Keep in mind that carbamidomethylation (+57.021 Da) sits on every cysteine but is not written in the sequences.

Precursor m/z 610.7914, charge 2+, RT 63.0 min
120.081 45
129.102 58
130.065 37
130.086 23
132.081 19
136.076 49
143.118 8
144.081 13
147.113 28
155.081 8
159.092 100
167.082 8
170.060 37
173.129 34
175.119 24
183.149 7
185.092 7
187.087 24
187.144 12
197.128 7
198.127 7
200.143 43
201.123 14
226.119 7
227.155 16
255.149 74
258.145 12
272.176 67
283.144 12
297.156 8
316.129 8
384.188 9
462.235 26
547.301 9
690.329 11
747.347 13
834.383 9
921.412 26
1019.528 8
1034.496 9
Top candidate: WLSSGPMWEK
Chance of being right: 99%
Elemental formula: C57H81N13O15S
Calculated monoisotopic mass: 1219.5696 Da
Error: -1.1 ppm
Cleavages seen: 7 of 9
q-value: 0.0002
Protein match: Peptidase, M16 family (TDE_1865, Q73LJ7)
Location: 857-866
Observed mass: 1219.568 Da
Ion assignments: 147.113 = y1; 462.235 = y3; 690.329 = y5; 747.347 = y6; 834.383 = y7; 921.412 = y8; 1034.496 = y9; 129.102 = y1-H2O; 130.086 = y1-NH3; 258.145 = y2-H2O; 272.176 = a2; 159.092 = immonium W

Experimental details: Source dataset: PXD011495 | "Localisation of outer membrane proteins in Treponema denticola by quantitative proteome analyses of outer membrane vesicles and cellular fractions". The material is from Treponema denticola ATCC 35405. Experimental condition: strain: ATCC 35405. Digestion of the proteins employed trypsin. The mass spectrometer was Q Exactive.